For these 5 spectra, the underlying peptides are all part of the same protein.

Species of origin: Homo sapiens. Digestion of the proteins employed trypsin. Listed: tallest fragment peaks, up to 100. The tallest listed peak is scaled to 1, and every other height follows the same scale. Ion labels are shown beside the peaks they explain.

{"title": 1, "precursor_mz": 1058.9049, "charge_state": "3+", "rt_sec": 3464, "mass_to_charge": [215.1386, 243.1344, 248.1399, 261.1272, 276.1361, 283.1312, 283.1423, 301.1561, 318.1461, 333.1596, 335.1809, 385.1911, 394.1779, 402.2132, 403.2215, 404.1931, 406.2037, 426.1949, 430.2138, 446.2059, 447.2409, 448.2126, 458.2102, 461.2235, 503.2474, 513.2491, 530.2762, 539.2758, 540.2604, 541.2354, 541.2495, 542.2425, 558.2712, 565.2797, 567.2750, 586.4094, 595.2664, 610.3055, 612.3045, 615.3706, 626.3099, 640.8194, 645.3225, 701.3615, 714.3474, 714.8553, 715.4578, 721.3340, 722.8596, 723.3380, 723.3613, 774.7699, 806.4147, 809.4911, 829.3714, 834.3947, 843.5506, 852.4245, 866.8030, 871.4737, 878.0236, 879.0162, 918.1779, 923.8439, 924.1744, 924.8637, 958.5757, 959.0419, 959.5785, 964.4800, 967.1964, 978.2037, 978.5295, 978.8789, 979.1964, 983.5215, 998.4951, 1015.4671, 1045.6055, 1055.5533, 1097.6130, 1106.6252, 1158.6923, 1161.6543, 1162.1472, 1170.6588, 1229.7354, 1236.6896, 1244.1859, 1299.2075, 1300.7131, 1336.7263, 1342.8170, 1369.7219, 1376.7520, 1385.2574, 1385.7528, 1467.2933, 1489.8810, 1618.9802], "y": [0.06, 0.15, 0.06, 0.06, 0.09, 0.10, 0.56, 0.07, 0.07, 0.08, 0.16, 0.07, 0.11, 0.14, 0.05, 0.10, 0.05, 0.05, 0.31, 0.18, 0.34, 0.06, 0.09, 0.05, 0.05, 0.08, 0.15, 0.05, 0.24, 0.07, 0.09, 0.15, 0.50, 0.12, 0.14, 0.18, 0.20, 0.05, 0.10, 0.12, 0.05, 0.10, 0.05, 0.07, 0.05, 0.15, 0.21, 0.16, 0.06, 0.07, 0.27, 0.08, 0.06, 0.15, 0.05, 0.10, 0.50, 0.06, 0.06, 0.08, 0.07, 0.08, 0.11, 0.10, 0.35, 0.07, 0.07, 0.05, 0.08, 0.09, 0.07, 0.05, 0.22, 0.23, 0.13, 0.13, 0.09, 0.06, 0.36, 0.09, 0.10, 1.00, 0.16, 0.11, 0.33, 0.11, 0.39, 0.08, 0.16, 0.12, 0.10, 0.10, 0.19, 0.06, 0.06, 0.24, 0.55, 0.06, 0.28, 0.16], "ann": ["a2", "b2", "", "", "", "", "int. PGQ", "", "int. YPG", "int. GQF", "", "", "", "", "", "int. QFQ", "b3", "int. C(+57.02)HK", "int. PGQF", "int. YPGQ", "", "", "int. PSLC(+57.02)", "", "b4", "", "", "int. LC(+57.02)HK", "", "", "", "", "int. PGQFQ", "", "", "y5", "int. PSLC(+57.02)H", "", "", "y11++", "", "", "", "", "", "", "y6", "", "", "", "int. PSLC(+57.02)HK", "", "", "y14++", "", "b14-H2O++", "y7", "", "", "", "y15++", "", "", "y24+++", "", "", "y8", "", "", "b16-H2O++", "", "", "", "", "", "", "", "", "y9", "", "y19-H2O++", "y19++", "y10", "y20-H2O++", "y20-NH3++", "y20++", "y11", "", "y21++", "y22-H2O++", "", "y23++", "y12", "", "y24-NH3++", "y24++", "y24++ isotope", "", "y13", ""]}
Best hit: EIYPGQFQPSLC(+57.02)HKFIALSDKEGKLLR (confident, 99%)

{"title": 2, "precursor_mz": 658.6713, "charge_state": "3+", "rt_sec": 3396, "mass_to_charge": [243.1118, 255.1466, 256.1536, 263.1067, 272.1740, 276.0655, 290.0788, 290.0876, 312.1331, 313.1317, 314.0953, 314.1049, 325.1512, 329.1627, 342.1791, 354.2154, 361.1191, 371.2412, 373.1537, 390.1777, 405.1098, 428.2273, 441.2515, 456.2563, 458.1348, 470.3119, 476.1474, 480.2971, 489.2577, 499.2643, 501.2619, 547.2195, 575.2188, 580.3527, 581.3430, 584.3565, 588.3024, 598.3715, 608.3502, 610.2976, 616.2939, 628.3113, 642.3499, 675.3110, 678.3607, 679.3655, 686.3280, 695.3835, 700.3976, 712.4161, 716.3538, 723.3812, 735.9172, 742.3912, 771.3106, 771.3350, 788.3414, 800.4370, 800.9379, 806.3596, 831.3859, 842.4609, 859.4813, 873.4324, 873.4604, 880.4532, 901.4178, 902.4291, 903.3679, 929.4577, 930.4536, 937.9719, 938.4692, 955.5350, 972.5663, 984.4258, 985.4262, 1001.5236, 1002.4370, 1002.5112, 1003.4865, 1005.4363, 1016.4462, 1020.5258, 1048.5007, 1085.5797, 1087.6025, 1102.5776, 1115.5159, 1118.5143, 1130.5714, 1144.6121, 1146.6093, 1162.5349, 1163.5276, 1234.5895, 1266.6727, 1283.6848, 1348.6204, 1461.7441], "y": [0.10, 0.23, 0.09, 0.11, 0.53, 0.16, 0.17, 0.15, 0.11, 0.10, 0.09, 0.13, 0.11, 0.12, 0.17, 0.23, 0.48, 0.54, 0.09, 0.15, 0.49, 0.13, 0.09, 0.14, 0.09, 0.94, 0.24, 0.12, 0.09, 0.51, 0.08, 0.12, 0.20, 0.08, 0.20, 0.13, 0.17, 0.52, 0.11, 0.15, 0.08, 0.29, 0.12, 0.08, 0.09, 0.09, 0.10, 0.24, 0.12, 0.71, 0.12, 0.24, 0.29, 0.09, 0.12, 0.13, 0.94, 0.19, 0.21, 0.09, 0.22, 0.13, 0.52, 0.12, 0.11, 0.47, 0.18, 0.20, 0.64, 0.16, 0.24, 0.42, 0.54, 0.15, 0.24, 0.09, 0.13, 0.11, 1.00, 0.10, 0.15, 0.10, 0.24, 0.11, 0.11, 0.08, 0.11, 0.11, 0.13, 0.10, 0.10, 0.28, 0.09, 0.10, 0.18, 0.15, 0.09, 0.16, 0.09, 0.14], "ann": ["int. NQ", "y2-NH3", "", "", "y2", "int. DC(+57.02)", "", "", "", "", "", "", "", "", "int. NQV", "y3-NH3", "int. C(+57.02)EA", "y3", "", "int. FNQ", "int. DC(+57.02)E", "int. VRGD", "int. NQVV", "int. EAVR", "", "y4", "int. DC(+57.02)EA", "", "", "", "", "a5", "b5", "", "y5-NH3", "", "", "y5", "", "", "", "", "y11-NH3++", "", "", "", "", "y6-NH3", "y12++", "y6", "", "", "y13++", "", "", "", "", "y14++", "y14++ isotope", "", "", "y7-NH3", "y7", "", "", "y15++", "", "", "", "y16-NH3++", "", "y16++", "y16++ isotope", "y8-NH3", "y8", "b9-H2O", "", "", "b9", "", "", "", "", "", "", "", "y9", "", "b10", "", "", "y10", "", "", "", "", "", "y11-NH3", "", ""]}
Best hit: VDC(+57.02)EAVRGDIFNQVVPR (confident, 99%)

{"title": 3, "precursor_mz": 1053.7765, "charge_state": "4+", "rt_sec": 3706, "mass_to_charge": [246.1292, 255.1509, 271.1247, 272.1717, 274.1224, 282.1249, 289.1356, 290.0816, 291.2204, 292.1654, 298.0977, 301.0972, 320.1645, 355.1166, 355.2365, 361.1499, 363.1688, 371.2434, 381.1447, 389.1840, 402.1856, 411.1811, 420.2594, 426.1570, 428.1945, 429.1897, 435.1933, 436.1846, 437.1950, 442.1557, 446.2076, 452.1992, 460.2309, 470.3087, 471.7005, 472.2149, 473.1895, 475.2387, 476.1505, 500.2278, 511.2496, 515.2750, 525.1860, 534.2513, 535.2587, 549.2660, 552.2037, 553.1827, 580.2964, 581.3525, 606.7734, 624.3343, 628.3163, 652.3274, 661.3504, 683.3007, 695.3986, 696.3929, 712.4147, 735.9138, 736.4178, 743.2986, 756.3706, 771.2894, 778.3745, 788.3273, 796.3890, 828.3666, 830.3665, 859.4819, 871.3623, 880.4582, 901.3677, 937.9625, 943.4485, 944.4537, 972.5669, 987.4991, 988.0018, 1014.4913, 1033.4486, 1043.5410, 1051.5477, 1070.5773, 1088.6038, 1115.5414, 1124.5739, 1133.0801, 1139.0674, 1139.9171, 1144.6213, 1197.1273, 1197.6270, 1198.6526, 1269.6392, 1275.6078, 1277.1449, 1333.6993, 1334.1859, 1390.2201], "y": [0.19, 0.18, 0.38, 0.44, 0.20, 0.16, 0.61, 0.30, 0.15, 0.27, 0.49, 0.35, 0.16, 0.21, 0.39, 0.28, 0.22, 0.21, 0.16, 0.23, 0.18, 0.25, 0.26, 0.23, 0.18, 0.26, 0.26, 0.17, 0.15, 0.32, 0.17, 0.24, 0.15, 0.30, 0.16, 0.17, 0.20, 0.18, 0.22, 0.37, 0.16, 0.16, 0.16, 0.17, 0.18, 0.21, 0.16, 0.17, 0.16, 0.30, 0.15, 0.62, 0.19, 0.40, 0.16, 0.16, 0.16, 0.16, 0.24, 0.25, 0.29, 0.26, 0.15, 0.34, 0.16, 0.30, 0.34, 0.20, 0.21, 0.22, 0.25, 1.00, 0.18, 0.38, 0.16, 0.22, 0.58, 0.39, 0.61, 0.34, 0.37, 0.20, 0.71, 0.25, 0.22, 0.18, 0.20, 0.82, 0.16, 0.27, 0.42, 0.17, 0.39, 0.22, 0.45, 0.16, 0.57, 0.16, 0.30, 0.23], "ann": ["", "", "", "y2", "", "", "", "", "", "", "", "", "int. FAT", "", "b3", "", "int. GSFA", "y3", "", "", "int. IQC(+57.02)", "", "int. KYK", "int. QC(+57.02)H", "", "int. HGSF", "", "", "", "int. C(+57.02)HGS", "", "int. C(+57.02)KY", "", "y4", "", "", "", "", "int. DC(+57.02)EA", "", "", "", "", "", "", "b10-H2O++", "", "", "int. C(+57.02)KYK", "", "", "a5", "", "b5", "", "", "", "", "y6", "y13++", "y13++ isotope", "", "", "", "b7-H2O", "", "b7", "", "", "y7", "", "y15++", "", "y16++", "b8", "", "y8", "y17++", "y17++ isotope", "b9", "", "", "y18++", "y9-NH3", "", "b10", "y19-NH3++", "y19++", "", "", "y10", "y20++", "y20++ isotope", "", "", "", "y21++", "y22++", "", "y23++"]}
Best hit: IIQC(+57.02)HGSFATASC(+57.02)LIC(+57.02)KYKVDC(+57.02)EAVRGDIFNQVVPR (confident, 99%)

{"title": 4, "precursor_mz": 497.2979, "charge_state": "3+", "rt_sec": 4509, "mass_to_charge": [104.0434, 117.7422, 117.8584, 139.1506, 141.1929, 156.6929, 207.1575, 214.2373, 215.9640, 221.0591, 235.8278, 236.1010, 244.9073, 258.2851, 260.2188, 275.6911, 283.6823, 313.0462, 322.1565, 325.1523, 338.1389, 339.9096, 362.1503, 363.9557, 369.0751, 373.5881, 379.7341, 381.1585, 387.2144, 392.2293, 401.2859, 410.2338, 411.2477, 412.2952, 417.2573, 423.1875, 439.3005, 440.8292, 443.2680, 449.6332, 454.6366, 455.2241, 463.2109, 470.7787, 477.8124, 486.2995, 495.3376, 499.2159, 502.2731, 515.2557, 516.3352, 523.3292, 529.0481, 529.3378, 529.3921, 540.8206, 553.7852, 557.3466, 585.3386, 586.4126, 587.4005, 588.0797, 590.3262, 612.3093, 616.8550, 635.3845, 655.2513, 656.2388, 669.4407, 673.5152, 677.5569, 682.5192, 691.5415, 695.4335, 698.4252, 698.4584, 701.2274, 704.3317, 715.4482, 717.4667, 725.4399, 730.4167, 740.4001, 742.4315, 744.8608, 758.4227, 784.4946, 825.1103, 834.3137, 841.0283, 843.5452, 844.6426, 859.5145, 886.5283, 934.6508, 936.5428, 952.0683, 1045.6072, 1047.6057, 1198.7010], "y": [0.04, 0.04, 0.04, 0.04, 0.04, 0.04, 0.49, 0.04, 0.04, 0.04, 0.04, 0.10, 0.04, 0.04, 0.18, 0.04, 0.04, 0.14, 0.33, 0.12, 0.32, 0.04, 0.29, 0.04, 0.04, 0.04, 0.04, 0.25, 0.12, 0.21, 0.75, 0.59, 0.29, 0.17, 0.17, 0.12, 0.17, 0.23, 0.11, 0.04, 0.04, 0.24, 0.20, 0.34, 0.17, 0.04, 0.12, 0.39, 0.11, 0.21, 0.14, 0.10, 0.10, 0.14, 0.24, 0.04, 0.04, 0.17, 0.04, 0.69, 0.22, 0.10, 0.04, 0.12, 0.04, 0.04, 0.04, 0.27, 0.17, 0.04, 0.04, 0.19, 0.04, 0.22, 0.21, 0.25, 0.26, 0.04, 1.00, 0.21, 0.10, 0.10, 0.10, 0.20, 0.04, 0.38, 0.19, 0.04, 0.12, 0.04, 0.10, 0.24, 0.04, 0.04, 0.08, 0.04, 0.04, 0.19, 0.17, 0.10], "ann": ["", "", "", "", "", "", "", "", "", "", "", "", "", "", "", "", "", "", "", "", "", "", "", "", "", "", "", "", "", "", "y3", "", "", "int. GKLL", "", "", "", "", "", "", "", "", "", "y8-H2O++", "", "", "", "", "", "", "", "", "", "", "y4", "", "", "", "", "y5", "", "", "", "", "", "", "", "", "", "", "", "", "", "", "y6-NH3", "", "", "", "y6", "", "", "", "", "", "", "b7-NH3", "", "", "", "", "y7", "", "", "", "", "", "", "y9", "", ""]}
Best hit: FIALSDKEGKLLR (probable, 95%)

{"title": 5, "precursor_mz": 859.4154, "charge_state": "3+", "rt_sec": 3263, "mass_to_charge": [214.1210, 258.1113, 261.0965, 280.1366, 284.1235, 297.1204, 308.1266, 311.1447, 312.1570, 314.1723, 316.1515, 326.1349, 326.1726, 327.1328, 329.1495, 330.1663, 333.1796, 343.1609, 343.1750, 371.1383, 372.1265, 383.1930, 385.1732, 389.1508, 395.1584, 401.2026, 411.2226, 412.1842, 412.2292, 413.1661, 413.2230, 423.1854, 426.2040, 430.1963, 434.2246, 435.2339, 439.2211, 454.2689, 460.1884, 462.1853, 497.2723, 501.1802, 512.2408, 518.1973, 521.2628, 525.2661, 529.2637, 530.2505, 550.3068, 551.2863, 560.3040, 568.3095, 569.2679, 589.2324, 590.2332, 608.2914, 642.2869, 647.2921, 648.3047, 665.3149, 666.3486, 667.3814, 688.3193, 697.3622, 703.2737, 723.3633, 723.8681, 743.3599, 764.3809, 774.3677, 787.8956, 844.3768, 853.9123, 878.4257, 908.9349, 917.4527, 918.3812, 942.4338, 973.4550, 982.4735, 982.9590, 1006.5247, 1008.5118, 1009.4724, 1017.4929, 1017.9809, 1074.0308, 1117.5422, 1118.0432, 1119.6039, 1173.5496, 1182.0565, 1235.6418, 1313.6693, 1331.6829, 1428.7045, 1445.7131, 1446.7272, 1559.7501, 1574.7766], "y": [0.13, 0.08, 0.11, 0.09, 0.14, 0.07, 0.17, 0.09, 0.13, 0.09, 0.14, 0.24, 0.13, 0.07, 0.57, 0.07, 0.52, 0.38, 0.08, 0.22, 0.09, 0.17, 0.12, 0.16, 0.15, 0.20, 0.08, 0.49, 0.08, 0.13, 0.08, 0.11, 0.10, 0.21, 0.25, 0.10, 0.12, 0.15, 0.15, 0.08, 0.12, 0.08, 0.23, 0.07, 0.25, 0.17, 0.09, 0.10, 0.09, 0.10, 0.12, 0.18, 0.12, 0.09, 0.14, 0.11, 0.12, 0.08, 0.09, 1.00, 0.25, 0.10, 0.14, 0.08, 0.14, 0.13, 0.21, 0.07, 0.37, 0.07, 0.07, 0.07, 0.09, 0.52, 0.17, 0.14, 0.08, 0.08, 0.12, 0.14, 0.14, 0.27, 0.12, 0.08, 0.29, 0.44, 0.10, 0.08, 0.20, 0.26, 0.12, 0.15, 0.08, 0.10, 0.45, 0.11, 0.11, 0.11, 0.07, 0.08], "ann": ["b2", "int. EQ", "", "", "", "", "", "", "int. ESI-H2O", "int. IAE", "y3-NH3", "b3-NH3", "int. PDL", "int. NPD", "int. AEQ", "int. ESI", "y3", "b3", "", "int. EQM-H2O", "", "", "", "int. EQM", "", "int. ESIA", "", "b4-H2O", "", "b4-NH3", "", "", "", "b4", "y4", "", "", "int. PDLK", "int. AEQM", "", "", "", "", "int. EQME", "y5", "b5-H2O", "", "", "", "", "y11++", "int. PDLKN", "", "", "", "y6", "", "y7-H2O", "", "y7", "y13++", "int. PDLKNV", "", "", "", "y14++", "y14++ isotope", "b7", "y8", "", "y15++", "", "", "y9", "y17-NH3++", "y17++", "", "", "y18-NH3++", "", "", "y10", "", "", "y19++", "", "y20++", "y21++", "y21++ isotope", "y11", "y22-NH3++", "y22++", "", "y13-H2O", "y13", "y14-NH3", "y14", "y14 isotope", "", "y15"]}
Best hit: NVESIAEQMENPDLKNVGSSTGEK (confident, 99%)

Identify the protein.
NAD-dependent protein deacetylase sirtuin-1 (SIRT1, Q96EB6).

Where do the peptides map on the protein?
EIYPGQFQPSLCHKFIALSDKEGKLLR (315-341), FIALSDKEGKLLR (329-341), IIQCHGSFATASCLICKYKVDCEAVRGDIFNQVVPR (359-394), VDCEAVRGDIFNQVVPR (378-394), NVESIAEQMENPDLKNVGSSTGEK (587-610).

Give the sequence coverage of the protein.
Coverage 12% (87/747 residues).